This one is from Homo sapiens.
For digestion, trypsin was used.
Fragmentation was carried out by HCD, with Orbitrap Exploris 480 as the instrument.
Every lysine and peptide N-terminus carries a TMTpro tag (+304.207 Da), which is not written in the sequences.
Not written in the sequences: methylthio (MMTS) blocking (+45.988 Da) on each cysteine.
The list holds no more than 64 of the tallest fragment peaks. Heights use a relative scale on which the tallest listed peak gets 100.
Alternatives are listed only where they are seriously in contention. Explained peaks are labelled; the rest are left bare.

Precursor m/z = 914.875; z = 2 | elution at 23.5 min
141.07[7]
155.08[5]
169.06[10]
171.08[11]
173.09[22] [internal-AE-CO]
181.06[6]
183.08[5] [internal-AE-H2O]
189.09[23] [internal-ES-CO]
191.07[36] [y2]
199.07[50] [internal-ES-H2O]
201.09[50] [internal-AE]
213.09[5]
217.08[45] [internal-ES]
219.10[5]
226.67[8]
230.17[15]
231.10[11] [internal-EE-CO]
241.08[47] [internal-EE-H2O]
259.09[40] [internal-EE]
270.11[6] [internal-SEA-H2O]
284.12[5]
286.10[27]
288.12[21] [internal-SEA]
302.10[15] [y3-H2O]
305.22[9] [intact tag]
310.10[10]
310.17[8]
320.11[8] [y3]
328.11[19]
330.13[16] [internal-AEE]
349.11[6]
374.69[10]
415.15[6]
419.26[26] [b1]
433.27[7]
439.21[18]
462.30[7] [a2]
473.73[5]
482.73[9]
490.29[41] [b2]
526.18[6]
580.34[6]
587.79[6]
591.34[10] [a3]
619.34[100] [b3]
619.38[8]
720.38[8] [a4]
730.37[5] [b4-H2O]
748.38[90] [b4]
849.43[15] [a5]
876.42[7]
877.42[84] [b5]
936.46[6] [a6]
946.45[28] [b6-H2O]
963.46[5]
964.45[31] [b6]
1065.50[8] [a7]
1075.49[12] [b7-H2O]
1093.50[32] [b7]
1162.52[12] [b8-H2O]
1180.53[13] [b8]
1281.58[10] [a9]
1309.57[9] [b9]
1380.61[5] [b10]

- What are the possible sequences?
  NAEEESESEAEEGD
Estimated probability: 0.99

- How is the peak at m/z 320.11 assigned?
  For m/z 320.11, the assignment is y3: the last 3 residues (EGD), charge 1+.

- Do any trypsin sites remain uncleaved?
  Missed cleavages: none.

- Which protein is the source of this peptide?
  eIF5-mimic protein 2 (BZW1, Q7L1Q6), residues 406 to 419.

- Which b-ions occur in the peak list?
  b1, b2, b3, b4, b5, b6, b7, b8, b9 and b10.